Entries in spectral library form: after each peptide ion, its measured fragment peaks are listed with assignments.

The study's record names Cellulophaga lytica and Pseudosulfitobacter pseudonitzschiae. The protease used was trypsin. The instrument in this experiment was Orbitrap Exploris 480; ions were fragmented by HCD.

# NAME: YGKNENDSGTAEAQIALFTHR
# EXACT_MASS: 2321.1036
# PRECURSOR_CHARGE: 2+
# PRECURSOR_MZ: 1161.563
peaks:
[128.1208, 4] / [128.1764, 4] / [129.0545, 4] / [129.0675, 11] / [129.1026, 23] / [129.1233, 18] / [129.1788, 5] / [175.1191, 23] y1 /
[186.1239, 6] int. GK / [312.1779, 11] y2 / [349.1880, 8] b3 / [413.2252, 25] y3 / [414.2199, 12] / [446.2047, 4] b4-NH3 / [463.2303, 13] b4 / [560.2937, 27] y4 /
[592.2717, 15] b5 / [673.3813, 23] y5 / [706.3164, 7] b6 / [744.4158, 40] y6 / [804.3204, 7] b7-NH3 / [821.3431, 30] b7 / [854.4760, 27] / [854.9745, 33] /
[857.5073, 14] y7 / [908.3746, 7] b8 / [965.4018, 5] b9 / [985.5710, 12] / [986.5549, 6] / [987.4734, 11] y18^2 / [991.5056, 3] / [1042.5060, 4] y19-H2O^2 /
[1051.5233, 17] y19^2 / [1056.5964, 25] y9 / [1066.4420, 3] b10 / [1080.0287, 8] y20^2 / [1085.5061, 4] / [1131.5382, 4] / [1135.5480, 3] / [1136.5696, 3] /
[1137.5098, 5] / [1140.0511, 3] / [1140.5325, 4] / [1143.5544, 5] / [1144.0515, 14] / [1152.5663, 29] precursor-H2O^2 / [1153.0533, 100] precursor-NH3^2 / [1154.0361, 21] /
[1185.6394, 15] y10 / [1195.6827, 10] / [1196.6411, 10] / [1256.6752, 13] y11 / [1266.5238, 9] b12 / [1337.5662, 5] b13 / [1357.7238, 7] y12 / [1414.7454, 15] y13 /
[1465.6355, 5] b14 / [1501.7756, 29] y14 / [1578.6895, 4] b15 / [1579.7035, 5] b15+i / [1616.8147, 8] y15 / [1730.8734, 9] / [1859.9006, 5] y17 / [1974.8961, 3]
Confidence: 0.99